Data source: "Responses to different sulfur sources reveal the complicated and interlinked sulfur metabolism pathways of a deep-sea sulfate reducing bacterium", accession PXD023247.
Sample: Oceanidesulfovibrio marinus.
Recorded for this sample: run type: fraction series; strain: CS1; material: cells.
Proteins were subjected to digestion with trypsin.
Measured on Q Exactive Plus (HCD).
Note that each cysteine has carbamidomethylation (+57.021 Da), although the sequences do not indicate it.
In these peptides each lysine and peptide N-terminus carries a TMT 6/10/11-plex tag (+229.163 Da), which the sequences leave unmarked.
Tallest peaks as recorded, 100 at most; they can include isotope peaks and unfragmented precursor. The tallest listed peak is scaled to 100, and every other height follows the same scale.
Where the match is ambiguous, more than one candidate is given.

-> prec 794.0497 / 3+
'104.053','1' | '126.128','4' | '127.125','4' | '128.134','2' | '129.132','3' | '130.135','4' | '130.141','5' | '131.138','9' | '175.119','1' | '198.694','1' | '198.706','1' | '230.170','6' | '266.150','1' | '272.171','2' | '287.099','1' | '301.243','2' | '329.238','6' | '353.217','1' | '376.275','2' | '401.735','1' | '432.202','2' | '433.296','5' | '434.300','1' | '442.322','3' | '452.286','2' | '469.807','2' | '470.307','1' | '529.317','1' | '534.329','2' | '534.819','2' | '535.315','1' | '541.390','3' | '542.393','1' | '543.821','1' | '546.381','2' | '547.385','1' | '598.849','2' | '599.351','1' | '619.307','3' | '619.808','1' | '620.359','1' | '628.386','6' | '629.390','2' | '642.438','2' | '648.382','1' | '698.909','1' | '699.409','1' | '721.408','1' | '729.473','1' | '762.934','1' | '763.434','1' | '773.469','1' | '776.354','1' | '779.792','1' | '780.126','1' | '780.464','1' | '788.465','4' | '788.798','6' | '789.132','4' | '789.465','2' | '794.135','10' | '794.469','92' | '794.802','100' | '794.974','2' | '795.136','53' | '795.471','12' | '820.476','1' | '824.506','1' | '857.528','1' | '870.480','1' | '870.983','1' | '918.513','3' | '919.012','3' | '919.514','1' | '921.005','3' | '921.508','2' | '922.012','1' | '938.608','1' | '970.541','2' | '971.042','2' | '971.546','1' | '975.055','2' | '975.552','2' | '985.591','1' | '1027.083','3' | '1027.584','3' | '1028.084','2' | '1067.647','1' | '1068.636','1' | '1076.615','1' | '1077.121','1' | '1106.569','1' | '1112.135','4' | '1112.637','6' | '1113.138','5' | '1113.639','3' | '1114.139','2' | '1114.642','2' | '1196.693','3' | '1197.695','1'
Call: ELGVPVSAM(+15.99)ADW(+31.99)ACAICPR
Confidence: uncertain
Lower-ranked matches: none
Ion assignments: 175.12: y1, 272.17: y2, 432.20: y3, 776.35: y6, 529.32: b3, 628.39: b4, 824.51: b6, 104.05: M immonium, 230.17: whole tag, 126.13: tag reporter, 127.13: tag reporter, 128.13: tag reporter, 129.13: tag reporter, 130.14: tag reporter, 130.14: tag reporter, 131.14: tag reporter, 629.39: b4+i